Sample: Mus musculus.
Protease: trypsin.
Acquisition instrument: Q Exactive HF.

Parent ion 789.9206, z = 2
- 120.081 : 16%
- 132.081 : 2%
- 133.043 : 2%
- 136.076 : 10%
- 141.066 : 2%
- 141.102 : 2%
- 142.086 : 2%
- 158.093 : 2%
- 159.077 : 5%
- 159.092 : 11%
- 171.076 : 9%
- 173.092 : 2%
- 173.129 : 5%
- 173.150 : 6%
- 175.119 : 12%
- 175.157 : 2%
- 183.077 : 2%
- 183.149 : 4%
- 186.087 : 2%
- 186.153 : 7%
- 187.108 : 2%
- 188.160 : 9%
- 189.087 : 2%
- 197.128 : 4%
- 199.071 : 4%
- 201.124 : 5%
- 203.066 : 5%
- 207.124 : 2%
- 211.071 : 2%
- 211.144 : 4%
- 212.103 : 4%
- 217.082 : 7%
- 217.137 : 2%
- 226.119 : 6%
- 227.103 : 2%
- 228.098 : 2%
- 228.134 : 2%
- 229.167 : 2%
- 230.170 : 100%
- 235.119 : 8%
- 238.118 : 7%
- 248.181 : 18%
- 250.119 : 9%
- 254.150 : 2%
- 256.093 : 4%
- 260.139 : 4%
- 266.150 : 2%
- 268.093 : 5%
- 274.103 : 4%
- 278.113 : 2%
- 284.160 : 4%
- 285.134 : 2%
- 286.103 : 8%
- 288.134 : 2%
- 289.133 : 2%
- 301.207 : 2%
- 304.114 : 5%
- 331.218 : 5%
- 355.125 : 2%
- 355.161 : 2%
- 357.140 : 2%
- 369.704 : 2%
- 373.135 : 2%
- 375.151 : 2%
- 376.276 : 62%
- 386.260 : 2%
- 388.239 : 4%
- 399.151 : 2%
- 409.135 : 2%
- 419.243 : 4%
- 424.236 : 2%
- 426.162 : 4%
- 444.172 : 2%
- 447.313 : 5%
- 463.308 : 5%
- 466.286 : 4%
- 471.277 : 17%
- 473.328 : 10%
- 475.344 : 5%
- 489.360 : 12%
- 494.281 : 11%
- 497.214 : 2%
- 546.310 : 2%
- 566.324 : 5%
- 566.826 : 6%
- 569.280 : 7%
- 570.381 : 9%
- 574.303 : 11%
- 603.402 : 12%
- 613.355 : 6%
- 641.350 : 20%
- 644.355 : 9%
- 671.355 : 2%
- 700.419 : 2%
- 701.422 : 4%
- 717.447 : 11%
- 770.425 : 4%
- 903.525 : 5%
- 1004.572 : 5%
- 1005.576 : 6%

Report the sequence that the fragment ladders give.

The precursor ion (m/z 789.9206, charge 2+) has a neutral mass of 1577.827 Da.

y ions: C-terminus first, starting mass water plus a proton (19.018):
y1 376.276: +357.258 = K(+229.16)
y2 489.360: +113.084 = L/I
y3 603.402: +114.042 = N
y4 717.447: +114.045 = N
y5 903.525: +186.078 = W
y6 1004.572: +101.047 = T
Remainder from the last y ion to MH+: 574.26 = a gap, not read here

Take a proton (1.007) as the start and read the b series from the N-terminus:
b2 159.077: +158.070 = tentatively A + S, or G + T, order unknown
b3 274.103: +115.026 = D
b4 375.151: +101.048 = T

Joining the ladders at b 375.151 and y 1004.572: 200.12 = tentatively L/I + S, or T + V, order unknown

That gives {158.070}DT{200.12}TWNNLK(tmt); these steps do not settle the rest. I and L are not distinguished.

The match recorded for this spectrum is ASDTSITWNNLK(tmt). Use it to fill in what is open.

158.070 = AS (calculated 158.069)
200.12 = SI (calculated 200.116)
Calculated mass 1577.825 Da; observed 1577.827 Da.

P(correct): 0.99
What each peak is:
141.07 → b2-H2O
159.08 → b2
159.09 → W immonium
230.17 → intact tag
256.09 → b3-H2O
274.10 → b3
286.10 → internal SDT-H2O
304.11 → internal SDT
357.14 → b4-H2O
375.15 → b4
376.28 → y1
444.17 → b5-H2O
489.36 → y2
494.28 → y6-NH3(2+)
603.40 → y3
700.42 → y4-NH3
717.45 → y4
903.53 → y5
1004.57 → y6
1005.58 → y6 M+1